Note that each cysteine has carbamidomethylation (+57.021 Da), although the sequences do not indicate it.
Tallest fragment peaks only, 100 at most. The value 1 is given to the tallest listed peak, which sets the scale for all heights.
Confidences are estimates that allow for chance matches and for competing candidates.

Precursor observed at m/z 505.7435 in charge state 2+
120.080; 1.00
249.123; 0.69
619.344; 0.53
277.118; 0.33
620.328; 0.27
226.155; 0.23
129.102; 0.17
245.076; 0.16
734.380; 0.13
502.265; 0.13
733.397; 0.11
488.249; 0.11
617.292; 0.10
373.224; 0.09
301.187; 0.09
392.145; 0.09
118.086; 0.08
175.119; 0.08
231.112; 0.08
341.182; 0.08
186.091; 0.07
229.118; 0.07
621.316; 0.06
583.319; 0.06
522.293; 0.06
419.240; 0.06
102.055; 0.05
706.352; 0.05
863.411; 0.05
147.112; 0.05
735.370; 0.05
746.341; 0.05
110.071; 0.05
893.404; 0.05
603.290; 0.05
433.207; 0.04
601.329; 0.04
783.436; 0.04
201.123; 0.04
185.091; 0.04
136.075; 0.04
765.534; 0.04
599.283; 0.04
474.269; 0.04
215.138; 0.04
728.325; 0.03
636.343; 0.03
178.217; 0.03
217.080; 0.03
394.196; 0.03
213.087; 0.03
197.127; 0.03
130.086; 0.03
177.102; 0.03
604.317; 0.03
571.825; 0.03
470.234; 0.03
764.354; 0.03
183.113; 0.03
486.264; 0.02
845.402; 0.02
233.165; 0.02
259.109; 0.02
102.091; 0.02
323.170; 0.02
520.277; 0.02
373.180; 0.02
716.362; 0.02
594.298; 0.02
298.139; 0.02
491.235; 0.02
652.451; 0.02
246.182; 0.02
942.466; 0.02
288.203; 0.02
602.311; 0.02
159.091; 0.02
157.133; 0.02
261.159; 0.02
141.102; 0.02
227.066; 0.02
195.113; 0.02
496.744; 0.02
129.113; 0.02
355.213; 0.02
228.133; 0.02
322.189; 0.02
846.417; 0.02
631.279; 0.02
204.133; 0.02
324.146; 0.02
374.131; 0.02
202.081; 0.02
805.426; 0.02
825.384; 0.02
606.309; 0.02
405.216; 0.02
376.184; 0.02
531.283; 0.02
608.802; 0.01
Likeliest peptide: FEDPKFEV
Confidence: high, 99%
Next best: none
Mods: none
Elemental formula: C48H67N9O15
Calculated monoisotopic mass: 1009.4757 Da
Mass error: -3.2 ppm
Explained intensity: 62%
Bond coverage: 7 of 7
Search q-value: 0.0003
Protein match: ATP synthase peripheral stalk subunit F6, mitochondrial (ATP5PF, P18859)
Location: 95-102
Protein's organism: Homo sapiens
Measured neutral mass: 1009.472 Da
Cleavage: one end was not made by the enzyme
Stretches of unproven order: none
Explained peaks: imm E at 102.06, y1 at 118.09, imm F at 120.08, int(DP-28) at 185.09, int(DP) at 213.09, int(ED-28) at 217.08, int(PK) at 226.16, int(ED-18) at 227.07, y2-18 at 229.12, int(ED) at 245.08, a2 at 249.12, b2-18 at 259.11, b2 at 277.12, int(DPK) at 341.18, int(PKF) at 373.22, b3-18 at 374.13, y3-18 at 376.18, b3 at 392.15, y3 at 394.20, int(KFE) at 405.22, int(DPKF) at 488.25, parent-18^2+ at 496.74, int(PKFE) at 502.27, y4 at 522.29, b5-18 at 599.28, y5-18 at 601.33, y5-17 at 602.31, b5 at 617.29, y5 at 619.34, y6-18 at 716.36, b6-18 at 746.34, b6 at 764.35, y7-18 at 845.40, y7 at 863.41, b7 at 893.40

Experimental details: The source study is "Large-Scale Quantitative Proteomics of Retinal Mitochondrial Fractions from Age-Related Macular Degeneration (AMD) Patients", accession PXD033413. Sample: Homo sapiens. Sample details: material: retinal pigment epithelium, organelle-enriched fraction; clinical group: early AMD (Minnesota Grading System stage 2). Digestion protease: trypsin. Data acquired on Orbitrap Fusion Lumos.